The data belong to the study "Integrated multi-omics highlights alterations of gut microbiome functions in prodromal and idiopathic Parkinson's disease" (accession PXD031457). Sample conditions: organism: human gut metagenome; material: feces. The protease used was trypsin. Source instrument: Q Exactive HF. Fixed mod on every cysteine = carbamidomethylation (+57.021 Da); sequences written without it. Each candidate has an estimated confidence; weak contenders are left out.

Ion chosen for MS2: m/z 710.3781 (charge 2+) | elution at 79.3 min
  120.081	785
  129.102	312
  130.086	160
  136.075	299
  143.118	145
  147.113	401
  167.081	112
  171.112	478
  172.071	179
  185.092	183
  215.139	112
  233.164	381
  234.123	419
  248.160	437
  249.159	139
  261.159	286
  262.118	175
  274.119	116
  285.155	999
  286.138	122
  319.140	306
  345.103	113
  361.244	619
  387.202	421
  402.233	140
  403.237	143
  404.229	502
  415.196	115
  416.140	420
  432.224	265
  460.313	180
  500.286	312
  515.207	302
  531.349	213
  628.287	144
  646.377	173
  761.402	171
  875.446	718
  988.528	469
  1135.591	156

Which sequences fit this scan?
LGNFINDDAVLTK
Posterior probability: 99%
Other contenders: none

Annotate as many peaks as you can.
imm F 120.081, y1-H2O+ 129.102, y1-NH3+ 130.086, a2+ 143.118, y1+ 147.113, b2+ 171.112, int. GN 172.071, int. LT 215.139, int. FI-CO 233.164, int. NF-CO 234.123, y2+ 248.160, int. FI 261.159, int. NF 262.118, b3+ 285.155, int. DAV 286.138, int. GNF 319.140, int. NDD 345.103, y3+ 361.244, a4+ 404.229, b4-NH3+ 415.196, int. NDDA 416.140, b4+ 432.224, y4+ 460.313, y5+ 531.349, y6+ 646.377, y7+ 761.402, y8+ 875.446, y9+ 988.528, y10+ 1135.591

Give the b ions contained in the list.
b2, b3 and b4.

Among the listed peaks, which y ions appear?
y1, y2, y3, y4, y5, y6, y7, y8, y9 and y10.

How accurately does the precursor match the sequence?
m/z (calc) = 710.3775; error = +0.8 ppm.